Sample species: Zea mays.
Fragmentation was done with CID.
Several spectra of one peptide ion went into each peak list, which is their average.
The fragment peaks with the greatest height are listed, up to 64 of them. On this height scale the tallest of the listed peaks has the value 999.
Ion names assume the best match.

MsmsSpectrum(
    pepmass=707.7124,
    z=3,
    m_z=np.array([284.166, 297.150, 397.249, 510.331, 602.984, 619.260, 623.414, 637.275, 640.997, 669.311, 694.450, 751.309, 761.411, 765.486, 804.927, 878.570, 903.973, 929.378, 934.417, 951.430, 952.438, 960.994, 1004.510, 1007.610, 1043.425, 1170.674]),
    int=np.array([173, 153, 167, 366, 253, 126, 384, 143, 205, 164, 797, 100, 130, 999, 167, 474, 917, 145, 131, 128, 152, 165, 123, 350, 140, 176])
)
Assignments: [(284.166, "y2"), (397.249, "y3"), (510.331, "y4"), (623.414, "y5"), (694.450, "y6"), (765.486, "y7"), (878.570, "y8"), (1007.610, "y9"), (1170.674, "y10"), (761.411, "y13^2+"), (804.927, "y14^2+"), (903.973, "y16^2+"), (602.984, "y16^3+"), (960.994, "y17^2+"), (640.997, "y17^3+"), (1004.510, "y18^2+"), (951.430, "b9"), (297.150, "b3-18"), (669.311, "b7-18"), (637.275, "internal PTSSYT"), (952.438, "b9 M+1")]
Plausible peptides:
- LSNPTSSYTYELAAILIHK [confident, 99%]
Modified residues: none | Calculated mass: 2120.1154 Da | Intensity explained: 91% | Residues the ladder does not order: P4-T5, S7-T9, H18-K19